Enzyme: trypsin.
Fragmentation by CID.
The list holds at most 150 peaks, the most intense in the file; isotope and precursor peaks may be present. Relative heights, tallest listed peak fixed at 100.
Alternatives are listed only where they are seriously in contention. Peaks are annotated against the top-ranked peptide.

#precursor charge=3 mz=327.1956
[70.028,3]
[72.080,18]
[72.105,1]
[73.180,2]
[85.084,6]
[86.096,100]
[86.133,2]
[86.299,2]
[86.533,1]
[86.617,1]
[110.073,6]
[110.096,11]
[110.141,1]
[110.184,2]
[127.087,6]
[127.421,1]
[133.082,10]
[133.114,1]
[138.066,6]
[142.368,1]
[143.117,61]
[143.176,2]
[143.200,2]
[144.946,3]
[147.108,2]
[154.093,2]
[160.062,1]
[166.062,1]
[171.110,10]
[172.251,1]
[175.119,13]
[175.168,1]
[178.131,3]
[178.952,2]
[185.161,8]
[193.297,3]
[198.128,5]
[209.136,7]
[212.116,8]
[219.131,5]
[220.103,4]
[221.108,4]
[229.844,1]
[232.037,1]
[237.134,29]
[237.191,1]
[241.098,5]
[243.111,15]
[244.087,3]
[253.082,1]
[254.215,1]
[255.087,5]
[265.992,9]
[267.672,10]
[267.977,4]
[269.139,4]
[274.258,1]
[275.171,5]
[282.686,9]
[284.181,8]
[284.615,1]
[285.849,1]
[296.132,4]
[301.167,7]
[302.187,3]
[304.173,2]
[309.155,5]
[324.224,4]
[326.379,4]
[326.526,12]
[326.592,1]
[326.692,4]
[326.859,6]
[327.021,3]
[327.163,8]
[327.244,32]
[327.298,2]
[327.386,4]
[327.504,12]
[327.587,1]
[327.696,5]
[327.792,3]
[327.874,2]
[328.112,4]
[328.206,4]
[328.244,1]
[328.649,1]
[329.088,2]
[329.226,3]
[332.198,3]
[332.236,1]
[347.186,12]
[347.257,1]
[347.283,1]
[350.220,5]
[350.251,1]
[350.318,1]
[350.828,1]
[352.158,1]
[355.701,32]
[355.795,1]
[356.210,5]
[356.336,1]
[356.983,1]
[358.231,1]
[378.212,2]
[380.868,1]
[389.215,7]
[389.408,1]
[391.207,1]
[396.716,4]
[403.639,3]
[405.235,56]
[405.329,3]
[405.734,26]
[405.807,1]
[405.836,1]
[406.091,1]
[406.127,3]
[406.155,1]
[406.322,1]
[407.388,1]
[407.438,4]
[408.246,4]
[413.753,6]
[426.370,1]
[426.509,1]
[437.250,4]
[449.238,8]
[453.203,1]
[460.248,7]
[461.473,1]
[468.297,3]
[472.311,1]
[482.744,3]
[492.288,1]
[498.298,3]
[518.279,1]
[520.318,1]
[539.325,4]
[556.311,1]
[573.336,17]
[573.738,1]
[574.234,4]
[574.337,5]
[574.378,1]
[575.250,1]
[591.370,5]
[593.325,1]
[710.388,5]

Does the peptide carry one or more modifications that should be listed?
No reportable modification.

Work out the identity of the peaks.
72.080 is immonium V, 86.096 is immonium L/I, 110.073 is immonium H, 143.117 is a2, 171.110 is b2, 237.134 is int. VH, 275.171 is y3, 347.186 is y7-NH3++, 350.220 is int. LVH, 355.701 is y7++, 389.215 is y4, 396.716 is y8-NH3++, 405.235 is y8++, 405.734 is y8++ 13C, 460.248 is y5, 520.318 is b5, 556.311 is y6-NH3, 573.336 is y6, 574.337 is y6 13C, 591.370 is b6, 710.388 is y7

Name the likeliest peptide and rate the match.
GLVHIANGAK, 0.99

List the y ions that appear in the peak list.
y3, y4, y5, y6, y7 and y8.